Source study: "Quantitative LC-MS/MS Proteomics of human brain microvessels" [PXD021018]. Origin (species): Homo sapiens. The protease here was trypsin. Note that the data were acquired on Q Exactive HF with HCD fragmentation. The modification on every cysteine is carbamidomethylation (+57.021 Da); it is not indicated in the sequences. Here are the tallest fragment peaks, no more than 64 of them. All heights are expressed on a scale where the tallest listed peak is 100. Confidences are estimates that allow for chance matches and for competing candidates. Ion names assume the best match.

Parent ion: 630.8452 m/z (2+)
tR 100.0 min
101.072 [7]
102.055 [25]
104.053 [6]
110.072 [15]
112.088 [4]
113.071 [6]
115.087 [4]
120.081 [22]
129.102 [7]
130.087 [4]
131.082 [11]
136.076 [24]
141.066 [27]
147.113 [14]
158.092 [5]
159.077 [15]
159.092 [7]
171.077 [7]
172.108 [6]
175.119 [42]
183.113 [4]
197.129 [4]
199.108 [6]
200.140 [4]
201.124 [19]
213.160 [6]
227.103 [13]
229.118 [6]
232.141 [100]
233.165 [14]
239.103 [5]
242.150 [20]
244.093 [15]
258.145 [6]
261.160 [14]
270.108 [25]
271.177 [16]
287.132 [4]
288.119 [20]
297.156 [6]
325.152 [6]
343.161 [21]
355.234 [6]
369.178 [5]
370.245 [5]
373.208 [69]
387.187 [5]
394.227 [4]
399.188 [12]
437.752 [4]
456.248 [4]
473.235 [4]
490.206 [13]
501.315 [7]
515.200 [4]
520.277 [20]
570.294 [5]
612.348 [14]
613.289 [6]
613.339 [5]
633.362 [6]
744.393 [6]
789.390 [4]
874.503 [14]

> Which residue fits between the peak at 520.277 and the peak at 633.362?
gap=113.085; residue=leucine or isoleucine (L/I); residue mass=113.084

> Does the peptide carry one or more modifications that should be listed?
No, nothing to report.

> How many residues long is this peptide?
11 residues long.

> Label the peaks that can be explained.
y1 at 147.11 | y3 at 373.21 | y4 at 520.28 | y5 at 633.36 | y7 at 874.50 | y7(2+) at 437.75 | b2 at 159.08 | b3 at 288.12 | b4 at 387.19 | y1-H2O at 129.10 | y1-NH3 at 130.09 | y2-H2O at 258.15 | y6-NH3 at 744.39 | b2-H2O at 141.07 | b3-H2O at 270.11 | b4-H2O at 369.18 | a2 at 131.08 | internal IQL at 355.23 | immonium Q at 101.07 | immonium E at 102.06 | immonium F at 120.08

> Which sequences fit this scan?
GTEVIQLFPEK, 99%

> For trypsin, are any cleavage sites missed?
It has none.

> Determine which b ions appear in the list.
b2, b3 and b4.

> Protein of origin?
Apoptosis-inducing factor 1, mitochondrial (AIFM1, O95831), residues 327 to 337.